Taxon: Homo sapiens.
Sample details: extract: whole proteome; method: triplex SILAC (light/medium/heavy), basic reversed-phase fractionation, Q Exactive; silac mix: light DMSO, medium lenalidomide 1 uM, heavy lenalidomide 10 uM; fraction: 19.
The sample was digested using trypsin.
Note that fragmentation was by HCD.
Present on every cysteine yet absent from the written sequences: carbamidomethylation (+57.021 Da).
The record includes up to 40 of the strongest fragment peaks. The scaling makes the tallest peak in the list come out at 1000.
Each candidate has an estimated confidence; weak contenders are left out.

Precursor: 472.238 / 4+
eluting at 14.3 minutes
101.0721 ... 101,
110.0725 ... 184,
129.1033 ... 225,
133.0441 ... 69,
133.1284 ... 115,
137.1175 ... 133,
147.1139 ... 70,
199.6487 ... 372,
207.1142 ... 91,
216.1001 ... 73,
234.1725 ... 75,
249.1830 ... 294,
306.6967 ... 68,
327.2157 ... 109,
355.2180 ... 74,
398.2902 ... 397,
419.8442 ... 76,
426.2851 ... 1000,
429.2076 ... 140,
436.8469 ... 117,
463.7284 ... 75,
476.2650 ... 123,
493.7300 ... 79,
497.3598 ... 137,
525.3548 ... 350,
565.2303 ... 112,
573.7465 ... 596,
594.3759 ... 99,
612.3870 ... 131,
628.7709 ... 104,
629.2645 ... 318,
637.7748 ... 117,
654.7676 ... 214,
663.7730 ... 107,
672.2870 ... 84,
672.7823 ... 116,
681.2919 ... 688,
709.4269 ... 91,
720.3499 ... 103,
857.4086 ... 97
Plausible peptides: {"LRGVVSQCEHCRQEK": 0.99}
Chemical formula: C75H128N28O25S2; Explained intensity: 74%; Cleavages seen: 9 of 14; Protein match: Zinc finger MYM-type protein 3 (ZMYM3, Q14202); Residues: 626-640; Protein's organism: Homo sapiens; Residues the ladder does not order: L1-G3, C11-E14
What each peak is:
147.1139  y1
720.3499  y5
857.4086  y6
429.2076  y6^2
493.7300  y7^2
573.7465  y8^2
637.7748  y9^2
681.2919  y10^2
327.2157  b3
426.2851  b4
525.3548  b5
612.3870  b6
306.6967  b6^2
129.1033  y1-H2O
565.2303  y8-NH3^2
628.7709  y9-H2O^2
629.2645  y9-NH3^2
672.2870  y10-H2O^2
672.7823  y10-NH3^2
594.3759  b6-H2O
398.2902  a4
497.3598  a5
216.1001  internal SQ
101.0721  Imm-Q
110.0725  Imm-H
133.0441  Imm-C(cam)